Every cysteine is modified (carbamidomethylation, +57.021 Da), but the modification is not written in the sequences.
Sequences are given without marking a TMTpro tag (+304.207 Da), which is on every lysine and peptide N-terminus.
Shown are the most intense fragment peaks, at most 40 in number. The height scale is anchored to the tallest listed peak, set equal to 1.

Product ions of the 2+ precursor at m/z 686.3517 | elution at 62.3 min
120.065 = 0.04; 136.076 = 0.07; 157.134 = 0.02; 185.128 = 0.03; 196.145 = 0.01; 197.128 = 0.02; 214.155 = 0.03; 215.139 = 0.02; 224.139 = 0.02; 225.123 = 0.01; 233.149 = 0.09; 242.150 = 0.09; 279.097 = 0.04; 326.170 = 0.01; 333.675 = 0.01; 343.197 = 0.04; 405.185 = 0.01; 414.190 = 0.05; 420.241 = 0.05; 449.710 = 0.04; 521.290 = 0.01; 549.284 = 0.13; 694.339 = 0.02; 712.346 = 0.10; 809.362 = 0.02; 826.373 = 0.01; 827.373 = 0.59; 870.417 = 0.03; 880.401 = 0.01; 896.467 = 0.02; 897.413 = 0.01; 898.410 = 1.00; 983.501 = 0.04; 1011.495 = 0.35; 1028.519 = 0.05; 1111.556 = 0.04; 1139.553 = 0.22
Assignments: y1+ 120.065, y2+ 233.149, b1+ 420.241, b2+ 549.284, b3+ 712.346, b4+ 827.373, b5+ 898.410, b6+ 1011.495, b7+ 1139.553, y2-H2O+ 215.139, y3-H2O+ 343.197, b3-H2O+ 694.339, b4-H2O+ 809.362, b5-H2O+ 880.401, a2+ 521.290, a5+ 870.417, a6+ 983.501, a7+ 1111.556, internal-AL-CO 157.134, internal-AL 185.128, internal-LQ-CO 214.155, internal-LQ 242.150, internal-YD 279.097, immonium Y 136.076
Shortlist:
1) DEYDALQIT: 99%
Modifications: only the fixed ones | Calculated mass: 1370.6890 Da | Precursor error: -0.1 ppm | Share of listed intensity explained: 92% | Bonds covered: 8 of 8 | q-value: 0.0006 | Source protein: Autophagy-related protein 16-1 (Atg16l1, Q8C0J2) | Protein positions: 164-172 | Species: Mus musculus | Precursor neutral mass: 1370.689 Da

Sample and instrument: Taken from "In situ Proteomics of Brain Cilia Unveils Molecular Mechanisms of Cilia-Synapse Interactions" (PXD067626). Taxon: Mus musculus. Recorded for this sample: extract: streptavidin-enriched biotinylated proteins; fraction: fraction 1. The proteins had been digested by trypsin. Fragmentation technique: HCD.